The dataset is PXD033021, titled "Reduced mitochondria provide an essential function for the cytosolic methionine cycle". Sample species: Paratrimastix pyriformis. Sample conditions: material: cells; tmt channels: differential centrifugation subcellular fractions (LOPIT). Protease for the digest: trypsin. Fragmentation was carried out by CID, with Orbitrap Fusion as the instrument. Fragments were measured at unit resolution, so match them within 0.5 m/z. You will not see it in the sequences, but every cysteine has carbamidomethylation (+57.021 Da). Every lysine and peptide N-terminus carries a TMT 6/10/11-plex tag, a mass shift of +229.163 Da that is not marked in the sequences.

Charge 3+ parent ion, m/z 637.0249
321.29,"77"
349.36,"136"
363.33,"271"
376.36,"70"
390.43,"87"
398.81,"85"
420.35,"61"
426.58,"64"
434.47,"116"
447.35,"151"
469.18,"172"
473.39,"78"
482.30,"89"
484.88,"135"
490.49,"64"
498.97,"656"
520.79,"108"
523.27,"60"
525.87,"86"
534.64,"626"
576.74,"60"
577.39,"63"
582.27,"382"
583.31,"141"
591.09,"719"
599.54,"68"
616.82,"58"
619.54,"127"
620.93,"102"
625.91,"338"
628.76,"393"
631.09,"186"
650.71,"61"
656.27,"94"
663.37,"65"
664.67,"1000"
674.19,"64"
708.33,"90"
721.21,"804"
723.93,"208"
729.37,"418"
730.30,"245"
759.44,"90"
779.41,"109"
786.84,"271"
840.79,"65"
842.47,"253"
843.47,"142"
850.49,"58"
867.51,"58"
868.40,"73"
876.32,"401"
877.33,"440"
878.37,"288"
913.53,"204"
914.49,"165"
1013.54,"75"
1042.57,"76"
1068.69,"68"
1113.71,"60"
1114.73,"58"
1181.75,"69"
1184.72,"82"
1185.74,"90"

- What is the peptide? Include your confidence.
  LRPEAAEALFLMYR
Certainty: near certain, 99%

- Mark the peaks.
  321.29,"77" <unassigned>
349.36,"136" <unassigned>
363.33,"271" <b4(2+)>
376.36,"70" <unassigned>
390.43,"87" <unassigned>
398.81,"85" <b5(2+)>
420.35,"61" <unassigned>
426.58,"64" <unassigned>
434.47,"116" <b6(2+)>
447.35,"151" <unassigned>
469.18,"172" <y3>
473.39,"78" <unassigned>
482.30,"89" <b2-NH3>
484.88,"135" <unassigned>
490.49,"64" <unassigned>
498.97,"656" <b7(2+)>
520.79,"108" <unassigned>
523.27,"60" <unassigned>
525.87,"86" <unassigned>
534.64,"626" <b8(2+)>
576.74,"60" <unassigned>
577.39,"63" <unassigned>
582.27,"382" <y4>
583.31,"141" <y4 13C>
591.09,"719" <b9(2+)>
599.54,"68" <unassigned>
616.82,"58" <unassigned>
619.54,"127" <unassigned>
620.93,"102" <unassigned>
625.91,"338" <unassigned>
628.76,"393" <unassigned>
631.09,"186" <precursor-H2O(3+)>
650.71,"61" <unassigned>
656.27,"94" <unassigned>
663.37,"65" <unassigned>
664.67,"1000" <b10(2+)>
674.19,"64" <unassigned>
708.33,"90" <b4-NH3>
721.21,"804" <b11(2+)>
723.93,"208" <unassigned>
729.37,"418" <y5>
730.30,"245" <y5 13C>
759.44,"90" <unassigned>
779.41,"109" <b5-NH3>
786.84,"271" <b12(2+)>
840.79,"65" <unassigned>
842.47,"253" <y6>
843.47,"142" <y6 13C>
850.49,"58" <b6-NH3>
867.51,"58" <b6>
868.40,"73" <unassigned>
876.32,"401" <unassigned>
877.33,"440" <unassigned>
878.37,"288" <unassigned>
913.53,"204" <y7>
914.49,"165" <unassigned>
1013.54,"75" <unassigned>
1042.57,"76" <y8>
1068.69,"68" <unassigned>
1113.71,"60" <y9>
1114.73,"58" <unassigned>
1181.75,"69" <unassigned>
1184.72,"82" <y10>
1185.74,"90" <unassigned>

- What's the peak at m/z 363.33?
  For m/z 363.33, the assignment is b4(2+): the first 4 residues (LRPE), charge 2+.

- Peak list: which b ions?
  b4, b5, b6, b7, b8, b9, b10, b11 and b12.